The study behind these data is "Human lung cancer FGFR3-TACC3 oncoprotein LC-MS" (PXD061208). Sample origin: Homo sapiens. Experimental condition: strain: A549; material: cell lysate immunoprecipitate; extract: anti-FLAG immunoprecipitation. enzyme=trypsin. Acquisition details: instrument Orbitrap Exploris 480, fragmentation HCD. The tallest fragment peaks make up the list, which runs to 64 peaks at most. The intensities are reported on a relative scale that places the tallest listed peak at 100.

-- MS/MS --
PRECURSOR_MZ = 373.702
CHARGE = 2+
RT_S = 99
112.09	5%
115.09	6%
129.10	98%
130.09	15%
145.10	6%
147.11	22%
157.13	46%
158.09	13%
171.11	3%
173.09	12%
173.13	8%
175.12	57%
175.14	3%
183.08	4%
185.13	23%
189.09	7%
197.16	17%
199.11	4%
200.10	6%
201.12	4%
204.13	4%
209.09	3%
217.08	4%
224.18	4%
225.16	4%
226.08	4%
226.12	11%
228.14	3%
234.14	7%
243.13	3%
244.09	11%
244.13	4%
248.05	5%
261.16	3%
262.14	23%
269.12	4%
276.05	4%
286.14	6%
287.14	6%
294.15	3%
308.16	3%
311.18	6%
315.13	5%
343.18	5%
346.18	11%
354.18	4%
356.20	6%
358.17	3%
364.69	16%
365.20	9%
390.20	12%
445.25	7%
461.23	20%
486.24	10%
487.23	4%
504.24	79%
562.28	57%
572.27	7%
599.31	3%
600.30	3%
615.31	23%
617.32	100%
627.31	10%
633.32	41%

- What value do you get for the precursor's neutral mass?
  The neutral mass is 745.389 Da, from (m/z − 1.00728) × 2.

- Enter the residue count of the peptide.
  It has 7 residues.

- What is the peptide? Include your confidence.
  LATAQDK, 0.99

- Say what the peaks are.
  y1-18 = 129.10, y5 = 562.28, a2 = 157.13, y6 = 633.32, y2 = 262.14, b2 = 185.13, y6-18 = 615.31, y1 = 147.11, y4 = 461.23, p-18^2 = 364.69, y1-17 = 130.09, y3 = 390.20, y2-18 = 244.13